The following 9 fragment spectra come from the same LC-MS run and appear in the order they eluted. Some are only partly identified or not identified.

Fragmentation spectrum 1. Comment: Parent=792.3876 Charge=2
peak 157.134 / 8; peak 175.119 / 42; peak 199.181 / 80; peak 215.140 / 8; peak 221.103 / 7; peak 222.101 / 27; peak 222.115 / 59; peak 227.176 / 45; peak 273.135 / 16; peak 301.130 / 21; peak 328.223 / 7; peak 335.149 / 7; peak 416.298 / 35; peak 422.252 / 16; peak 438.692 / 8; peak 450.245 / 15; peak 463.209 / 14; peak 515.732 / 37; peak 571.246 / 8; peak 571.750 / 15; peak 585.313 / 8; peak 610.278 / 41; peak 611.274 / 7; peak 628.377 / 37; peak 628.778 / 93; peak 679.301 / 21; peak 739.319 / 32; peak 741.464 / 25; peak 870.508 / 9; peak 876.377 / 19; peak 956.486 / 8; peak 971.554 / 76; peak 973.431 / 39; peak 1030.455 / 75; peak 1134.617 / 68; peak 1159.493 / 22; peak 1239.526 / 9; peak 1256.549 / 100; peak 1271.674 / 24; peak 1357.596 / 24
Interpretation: unidentified
Measured neutral mass: 1582.761 Da

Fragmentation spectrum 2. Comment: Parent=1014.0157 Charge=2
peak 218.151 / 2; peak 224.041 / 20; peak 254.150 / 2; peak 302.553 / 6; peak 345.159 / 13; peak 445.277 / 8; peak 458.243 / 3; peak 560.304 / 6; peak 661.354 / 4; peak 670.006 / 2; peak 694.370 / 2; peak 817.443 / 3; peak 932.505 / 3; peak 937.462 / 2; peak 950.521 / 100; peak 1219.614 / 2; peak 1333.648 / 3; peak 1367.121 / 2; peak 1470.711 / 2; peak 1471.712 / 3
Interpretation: AIC[Carbamidomethyl]IVHNETATGVTN[Deamidated]NLAK
Confidence in the match: 95%
Other candidates: none in contention
Molecular formula: C85H143N25O30S; Precursor error: +0.7 ppm; Explained intensity: 28%; Bonds covered: 11 of 18; Protein's organism: Cajanus cajan; Measured neutral mass: 2026.017 Da
Peak identities: 218.151: y2, 445.277: y4, 560.304: y5, 661.354: y6, 817.443: y8, 1219.614: y12, 1333.648: y13, 1470.711: y14, 345.159: b3, 458.243: b4, 694.370: b6, 937.462: b8, 1471.712: y14 iso1

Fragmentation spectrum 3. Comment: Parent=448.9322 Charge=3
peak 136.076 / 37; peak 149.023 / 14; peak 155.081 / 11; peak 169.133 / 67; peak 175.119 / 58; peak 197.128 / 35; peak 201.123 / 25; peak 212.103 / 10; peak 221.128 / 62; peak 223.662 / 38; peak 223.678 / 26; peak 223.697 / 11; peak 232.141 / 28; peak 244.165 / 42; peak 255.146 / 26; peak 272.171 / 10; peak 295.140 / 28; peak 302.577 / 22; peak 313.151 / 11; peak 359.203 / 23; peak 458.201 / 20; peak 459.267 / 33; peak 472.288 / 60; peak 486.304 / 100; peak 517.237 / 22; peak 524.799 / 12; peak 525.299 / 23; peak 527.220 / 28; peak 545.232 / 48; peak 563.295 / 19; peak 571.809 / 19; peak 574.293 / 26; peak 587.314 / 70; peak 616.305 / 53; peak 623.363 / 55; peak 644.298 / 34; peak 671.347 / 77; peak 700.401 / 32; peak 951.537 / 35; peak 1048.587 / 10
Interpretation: VPVPGGTIHPLTR selected as M+1
Confidence in the match: 99%
Other candidates: none in contention
Molecular formula: C61H102N18O16; Explained intensity: 32%; Bonds covered: 6 of 12; Protein's organism: Cajanus cajan; Measured neutral mass: 1343.775 Da (M+1 peak)
Peak identities: 175.119: y1, 486.304: y4, 623.363: y5, 951.537: y9, 1048.587: y10, 524.799: y10++, 197.128: b2, 169.133: a2, 212.103: int. PGG, 313.151: int. PGGT, 563.295: int. PGGTIH, 525.299: y10++ iso1

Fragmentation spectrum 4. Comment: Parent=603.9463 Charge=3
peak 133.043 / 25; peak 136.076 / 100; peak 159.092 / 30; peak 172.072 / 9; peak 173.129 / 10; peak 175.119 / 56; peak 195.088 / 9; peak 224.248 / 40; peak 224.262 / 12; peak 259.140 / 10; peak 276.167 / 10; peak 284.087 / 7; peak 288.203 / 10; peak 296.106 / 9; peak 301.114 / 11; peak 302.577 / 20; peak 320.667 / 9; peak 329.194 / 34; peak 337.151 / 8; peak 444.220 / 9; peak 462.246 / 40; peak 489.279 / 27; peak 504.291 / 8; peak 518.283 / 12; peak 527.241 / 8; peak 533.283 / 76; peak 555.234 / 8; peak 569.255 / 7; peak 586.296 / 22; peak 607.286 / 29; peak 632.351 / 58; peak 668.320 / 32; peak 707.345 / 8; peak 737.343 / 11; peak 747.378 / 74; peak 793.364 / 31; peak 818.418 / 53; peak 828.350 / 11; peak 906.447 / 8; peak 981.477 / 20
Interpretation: ITHC[Carbamidomethyl]GVC[Carbamidomethyl]YADVAWTR selected as M+1
Confidence in the match: 99%
Other candidates: none in contention
Molecular formula: C78H117N23O23S2; Explained intensity: 62%; Bonds covered: 10 of 14; Protein's organism: Cajanus cajan; Measured neutral mass: 1808.817 Da (M+1 peak)
Peak identities: 175.119: y1, 276.167: y2, 462.246: y3, 533.283: y4, 632.351: y5, 747.378: y6, 818.418: y7, 981.477: y8, 569.255: b5, 668.320: b6, 828.350: b7, 259.140: y2-NH3, 133.043: imm(C(cam)), 136.076: imm(Y), 159.092: imm(W)

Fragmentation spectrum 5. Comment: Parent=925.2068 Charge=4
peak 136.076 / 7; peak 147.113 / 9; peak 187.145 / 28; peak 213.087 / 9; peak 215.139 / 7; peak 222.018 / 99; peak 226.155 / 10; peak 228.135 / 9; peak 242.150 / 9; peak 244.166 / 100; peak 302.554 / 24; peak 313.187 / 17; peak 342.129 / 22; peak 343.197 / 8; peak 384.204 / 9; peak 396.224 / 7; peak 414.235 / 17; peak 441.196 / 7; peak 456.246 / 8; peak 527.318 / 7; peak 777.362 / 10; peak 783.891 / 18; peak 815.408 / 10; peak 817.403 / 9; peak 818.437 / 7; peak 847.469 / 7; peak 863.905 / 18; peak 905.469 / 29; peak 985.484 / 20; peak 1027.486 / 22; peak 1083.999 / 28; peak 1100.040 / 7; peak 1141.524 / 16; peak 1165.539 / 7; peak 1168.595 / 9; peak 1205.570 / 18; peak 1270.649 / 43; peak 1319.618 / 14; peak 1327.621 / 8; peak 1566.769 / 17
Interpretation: TLQALQYVQENPDEVC[Carbamidomethyl]PAGWKPGEK[Carbamidomethyl]SMKPDPK
Confidence in the match: 20%
Other candidates: TLQALQYVQENPDEVC[Carbamidomethyl]PAGWKPGEKSMK[Carbamidomethyl]PDPK (20%)
Measured neutral mass: 3696.798 Da
Peak identities for the first candidate: 147.113: y1, 244.166: y2, 456.246: y4, 1270.649: y11, 905.469: y16++, 985.484: y17++, 1205.570: y21++, 215.139: b2, 343.197: b3, 414.235: b4, 527.318: b5, 818.437: b7, 226.155: y2-H2O, 396.224: b4-H2O, 187.145: a2, 213.087: int. PD, 228.135: int. VQ, 242.150: int. LQ, 313.187: int. LQA, 342.129: int. PDE, 441.196: int. PDEV, 136.076: imm(Y)

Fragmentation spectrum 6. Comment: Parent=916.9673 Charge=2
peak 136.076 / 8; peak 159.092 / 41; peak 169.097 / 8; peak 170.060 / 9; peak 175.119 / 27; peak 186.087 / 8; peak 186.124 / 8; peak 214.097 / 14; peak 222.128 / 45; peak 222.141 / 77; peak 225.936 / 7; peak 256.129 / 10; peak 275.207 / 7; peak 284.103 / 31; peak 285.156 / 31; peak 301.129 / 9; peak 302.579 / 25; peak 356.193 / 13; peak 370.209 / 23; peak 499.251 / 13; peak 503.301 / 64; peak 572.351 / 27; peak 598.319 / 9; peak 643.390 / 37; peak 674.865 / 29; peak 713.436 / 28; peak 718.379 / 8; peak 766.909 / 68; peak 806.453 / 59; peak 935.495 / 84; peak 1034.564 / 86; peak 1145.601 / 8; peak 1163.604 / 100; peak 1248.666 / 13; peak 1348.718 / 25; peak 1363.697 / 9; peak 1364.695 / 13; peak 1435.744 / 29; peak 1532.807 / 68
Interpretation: WNPSK[Carbamidomethyl]EVEYAGQVLR
Confidence in the match: 90%
Other candidates: none in contention
Molecular formula: C82H125N23O25; Precursor error: -0.9 ppm; Explained intensity: 71%; Bonds covered: 10 of 14; Protein's organism: Cajanus cajan; Measured neutral mass: 1831.920 Da
Peak identities: 175.119: y1, 572.351: y5, 643.390: y6, 806.453: y7, 935.495: y8, 1034.564: y9, 1163.604: y10, 1348.718: y11, 674.865: y11++, 1435.744: y12, 718.379: y12++, 1532.807: y13, 766.909: y13++, 301.129: b2, 1145.601: y10-H2O, 284.103: b2-NH3, 186.087: int. GQ, 285.156: int. GQV, 356.193: int. AGQV, 370.209: int. PSK[Carbamidomethyl], 499.251: int. PSK[Carbamidomethyl]E, 598.319: int. PSK[Carbamidomethyl]EV, 136.076: imm(Y), 159.092: imm(W)

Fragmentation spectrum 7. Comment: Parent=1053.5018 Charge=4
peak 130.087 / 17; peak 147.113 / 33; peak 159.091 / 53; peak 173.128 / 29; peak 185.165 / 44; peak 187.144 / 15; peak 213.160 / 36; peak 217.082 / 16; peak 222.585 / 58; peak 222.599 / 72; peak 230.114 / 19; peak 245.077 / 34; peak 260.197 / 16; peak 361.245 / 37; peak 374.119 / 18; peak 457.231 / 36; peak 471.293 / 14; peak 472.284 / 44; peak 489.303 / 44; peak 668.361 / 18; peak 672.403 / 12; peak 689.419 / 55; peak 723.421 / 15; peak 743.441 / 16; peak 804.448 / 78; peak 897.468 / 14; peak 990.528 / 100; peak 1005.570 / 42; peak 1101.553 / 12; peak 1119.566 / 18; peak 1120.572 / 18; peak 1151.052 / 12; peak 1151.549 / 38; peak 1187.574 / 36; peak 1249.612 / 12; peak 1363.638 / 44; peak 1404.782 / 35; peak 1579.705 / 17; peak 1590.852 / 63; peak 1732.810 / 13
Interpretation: LVEDIKGESTDVSTEEPVKEDVTQSEDEEWDSIQTLK selected as M+3
Confidence in the match: 90%
Other candidates: none in contention
Molecular formula: C178H283N43O74; Explained intensity: 67%; Bonds covered: 15 of 36; Protein's organism: Cajanus cajan; Measured neutral mass: 4209.978 Da (M+3 peak)
Peak identities: 147.113: y1, 260.197: y2, 361.245: y3, 489.303: y4, 689.419: y6, 804.448: y7, 990.528: y8, 1119.566: y9, 1363.638: y11, 1579.705: y13, 213.160: b2, 457.231: b4, 1187.574: b11, 1732.810: b16, 1151.052: b21++, 130.087: y1-NH3, 471.293: y4-H2O, 1101.553: y9-H2O, 185.165: a2, 217.082: int. ES, 230.114: int. TQ, 245.077: int. ED, 374.119: int. EDE, 668.361: int. PVKEDV, 159.091: imm(W), 1120.572: y9 iso1, 1151.549: b21++ iso1

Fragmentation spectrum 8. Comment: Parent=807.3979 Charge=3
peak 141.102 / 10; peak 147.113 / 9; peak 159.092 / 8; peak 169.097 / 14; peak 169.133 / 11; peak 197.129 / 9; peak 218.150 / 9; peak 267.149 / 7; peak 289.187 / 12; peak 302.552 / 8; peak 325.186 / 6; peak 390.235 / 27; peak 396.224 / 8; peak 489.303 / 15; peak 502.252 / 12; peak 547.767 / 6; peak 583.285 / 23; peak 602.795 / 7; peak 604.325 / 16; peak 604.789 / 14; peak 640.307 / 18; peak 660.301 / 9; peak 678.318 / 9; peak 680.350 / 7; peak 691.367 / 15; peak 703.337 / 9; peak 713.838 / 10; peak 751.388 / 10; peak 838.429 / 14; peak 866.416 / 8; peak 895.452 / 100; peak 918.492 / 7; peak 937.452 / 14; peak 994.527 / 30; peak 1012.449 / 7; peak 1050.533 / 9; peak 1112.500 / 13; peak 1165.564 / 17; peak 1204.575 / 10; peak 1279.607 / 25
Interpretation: not identified
Measured neutral mass: 2419.172 Da

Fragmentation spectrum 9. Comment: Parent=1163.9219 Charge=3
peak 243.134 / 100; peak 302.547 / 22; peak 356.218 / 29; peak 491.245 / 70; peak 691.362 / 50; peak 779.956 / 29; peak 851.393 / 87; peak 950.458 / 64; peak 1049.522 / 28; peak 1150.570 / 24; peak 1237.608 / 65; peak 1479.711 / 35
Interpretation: LEIVEC[Carbamidomethyl]DLEKPDTIGLALGNASTVVC[Carbamidomethyl]SIGASEK selected as M+1
Confidence in the match: 90%
Other candidates: none in contention
Molecular formula: C148H250N38O54S2; Explained intensity: 92%; Bonds covered: 10 of 32; Protein's organism: Cajanus cajan; Measured neutral mass: 3488.744 Da (M+1 peak)
Peak identities: 491.245: y5, 691.362: y7, 851.393: y8, 950.458: y9, 1049.522: y10, 1150.570: y11, 1237.608: y12, 1479.711: y15, 243.134: b2, 356.218: b3

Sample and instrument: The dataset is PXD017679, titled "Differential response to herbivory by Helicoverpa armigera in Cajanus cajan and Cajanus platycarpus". Sample: Cajanus cajan. Conditions of this sample: material: leaf. Protease: trypsin. Instrument = Q Exactive HF.